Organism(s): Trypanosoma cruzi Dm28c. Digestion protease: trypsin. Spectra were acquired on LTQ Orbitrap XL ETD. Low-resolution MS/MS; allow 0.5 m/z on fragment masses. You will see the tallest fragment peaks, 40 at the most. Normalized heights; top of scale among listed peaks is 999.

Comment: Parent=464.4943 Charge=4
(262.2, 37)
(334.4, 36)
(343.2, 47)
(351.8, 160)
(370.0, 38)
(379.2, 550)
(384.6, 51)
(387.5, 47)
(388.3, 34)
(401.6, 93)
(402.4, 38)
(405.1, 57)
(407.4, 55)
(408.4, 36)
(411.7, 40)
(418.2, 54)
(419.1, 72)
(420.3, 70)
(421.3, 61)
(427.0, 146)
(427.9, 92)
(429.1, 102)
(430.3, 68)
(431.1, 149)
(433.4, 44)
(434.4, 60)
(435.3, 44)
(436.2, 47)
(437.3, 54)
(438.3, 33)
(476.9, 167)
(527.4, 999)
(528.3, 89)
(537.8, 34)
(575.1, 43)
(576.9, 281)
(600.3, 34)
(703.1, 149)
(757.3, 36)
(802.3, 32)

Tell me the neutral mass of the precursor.
1853.948 Da [(m/z − 1.00728) × 4].

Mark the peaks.
351.8 = y10+++ or b6++, 379.2 = y11-H2O+++, 401.6 = b7++, 427.0 = y8++, 476.9 = y9++, 527.4 = y10++, 576.9 = y11++, 703.1 = b6, 802.3 = b7

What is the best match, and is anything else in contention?
DKTDDQVTVDAAHAIKK 99%